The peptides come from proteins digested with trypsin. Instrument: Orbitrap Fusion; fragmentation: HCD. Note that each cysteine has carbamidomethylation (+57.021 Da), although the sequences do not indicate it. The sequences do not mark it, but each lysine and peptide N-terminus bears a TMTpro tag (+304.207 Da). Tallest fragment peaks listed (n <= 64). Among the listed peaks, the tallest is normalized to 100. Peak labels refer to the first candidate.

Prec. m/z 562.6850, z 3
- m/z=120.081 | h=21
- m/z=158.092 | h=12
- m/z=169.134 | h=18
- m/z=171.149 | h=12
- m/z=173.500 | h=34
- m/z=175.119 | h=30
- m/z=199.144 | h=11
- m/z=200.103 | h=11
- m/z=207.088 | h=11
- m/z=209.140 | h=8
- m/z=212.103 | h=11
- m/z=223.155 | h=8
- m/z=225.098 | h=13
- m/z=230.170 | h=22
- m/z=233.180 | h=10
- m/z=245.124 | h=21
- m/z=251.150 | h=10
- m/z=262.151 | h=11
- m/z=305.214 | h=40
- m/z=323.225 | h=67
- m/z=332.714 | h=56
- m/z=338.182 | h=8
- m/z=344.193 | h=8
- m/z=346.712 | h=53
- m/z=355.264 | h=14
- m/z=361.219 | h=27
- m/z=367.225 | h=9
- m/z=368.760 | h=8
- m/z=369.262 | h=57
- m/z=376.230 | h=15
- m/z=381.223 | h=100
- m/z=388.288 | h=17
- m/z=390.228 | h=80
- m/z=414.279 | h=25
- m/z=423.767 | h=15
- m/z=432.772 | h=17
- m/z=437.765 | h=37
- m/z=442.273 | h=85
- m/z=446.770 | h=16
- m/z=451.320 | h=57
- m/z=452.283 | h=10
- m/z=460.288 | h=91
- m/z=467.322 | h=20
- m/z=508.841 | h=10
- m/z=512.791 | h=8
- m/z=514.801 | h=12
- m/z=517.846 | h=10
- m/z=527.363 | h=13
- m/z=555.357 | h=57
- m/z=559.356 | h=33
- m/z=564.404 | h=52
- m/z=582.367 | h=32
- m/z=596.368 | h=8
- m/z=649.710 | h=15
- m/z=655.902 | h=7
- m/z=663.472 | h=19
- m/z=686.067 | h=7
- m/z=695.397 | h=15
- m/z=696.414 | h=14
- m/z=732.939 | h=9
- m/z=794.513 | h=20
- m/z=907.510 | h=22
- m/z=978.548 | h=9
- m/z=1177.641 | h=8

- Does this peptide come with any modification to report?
  None to report.

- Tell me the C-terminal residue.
  Lysine, symbol K.

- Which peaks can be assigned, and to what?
  451.320: y1; 564.404: y2; 663.472: y3; 794.513: y4; 442.273: b1; 555.357: b2; 346.712: b3^2; 390.228: b4^2; 446.770: b5^2; 381.223: b4-H2O^2; 437.765: b5-H2O^2; 414.279: a1; 527.363: a2; 338.182: internal LHS; 305.214: whole tag

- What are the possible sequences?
  * HLHSIMVLK (prob. 99%)